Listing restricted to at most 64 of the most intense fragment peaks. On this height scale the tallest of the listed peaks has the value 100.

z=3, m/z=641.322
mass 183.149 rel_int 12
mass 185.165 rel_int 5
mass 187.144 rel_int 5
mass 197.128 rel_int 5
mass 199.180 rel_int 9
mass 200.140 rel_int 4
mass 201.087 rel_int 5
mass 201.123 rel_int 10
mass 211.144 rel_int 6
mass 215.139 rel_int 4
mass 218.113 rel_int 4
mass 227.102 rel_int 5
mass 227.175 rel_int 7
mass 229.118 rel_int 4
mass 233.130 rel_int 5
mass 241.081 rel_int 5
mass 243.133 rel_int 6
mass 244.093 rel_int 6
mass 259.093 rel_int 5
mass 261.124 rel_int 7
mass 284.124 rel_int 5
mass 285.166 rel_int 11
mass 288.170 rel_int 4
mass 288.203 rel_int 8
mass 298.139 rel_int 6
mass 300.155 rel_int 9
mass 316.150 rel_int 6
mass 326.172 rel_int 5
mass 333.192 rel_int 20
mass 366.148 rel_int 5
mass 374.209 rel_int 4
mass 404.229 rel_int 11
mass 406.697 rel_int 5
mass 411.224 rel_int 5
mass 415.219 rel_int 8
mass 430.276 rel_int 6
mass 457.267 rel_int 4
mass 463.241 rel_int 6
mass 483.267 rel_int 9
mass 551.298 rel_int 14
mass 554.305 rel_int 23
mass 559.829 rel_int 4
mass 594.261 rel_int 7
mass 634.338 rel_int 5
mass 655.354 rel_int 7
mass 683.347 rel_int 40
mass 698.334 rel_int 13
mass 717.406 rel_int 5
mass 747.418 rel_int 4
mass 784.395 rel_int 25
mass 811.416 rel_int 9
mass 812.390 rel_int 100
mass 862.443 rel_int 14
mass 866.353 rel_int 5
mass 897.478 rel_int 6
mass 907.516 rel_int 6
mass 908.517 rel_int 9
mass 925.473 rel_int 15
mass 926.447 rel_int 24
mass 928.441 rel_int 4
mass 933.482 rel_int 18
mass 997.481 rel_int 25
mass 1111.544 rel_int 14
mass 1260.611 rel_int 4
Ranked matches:
  RQPTAEELADLM(ox)FAWK	99%
Monoisotopic mass: 1920.9404 Da
Matched intensity: 74%
Bonds covered: 12 of 15
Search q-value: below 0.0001
Species: Chlorobaculum tepidum
Order not fixed by the main ion series: R1-Q2, P3-T4, W15-K16
Peaks accounted for: 333.192: y2 | 404.229: y3 | 551.298: y4 | 698.334: y5 | 811.416: y6 | 926.447: y7 | 997.481: y8 | 285.166: b2 | 483.267: b4 | 554.305: b5 | 683.347: b6 | 812.390: b7 | 406.697: b7(2+) | 925.473: b8 | 463.241: b8(2+) | 1111.544: b10 | 634.338: y5-CH4SO | 747.418: y6-CH4SO | 862.443: y7-CH4SO | 933.482: y8-CH4SO | 233.130: b4-H2O(2+) | 655.354: a6 | 784.395: a7 | 897.478: a8 | 201.087: internal-AE | 201.123: internal-DL-CO | 215.139: internal-EL-CO | 229.118: internal-DL | 241.081: internal-EE-H2O | 243.133: internal-EL | 259.093: internal-EE | 261.124: internal-LM(ox) | 300.155: internal-LAD | 366.148: internal-M(ox)FA

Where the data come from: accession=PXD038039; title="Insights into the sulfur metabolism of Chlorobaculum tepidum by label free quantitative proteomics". Sample source (organism): Chlorobaculum tepidum TLS. Recorded for this sample: material: whole cell lysate; time: 20 hours post incubation. Protein cleavage by trypsin. The fragmentation method was HCD.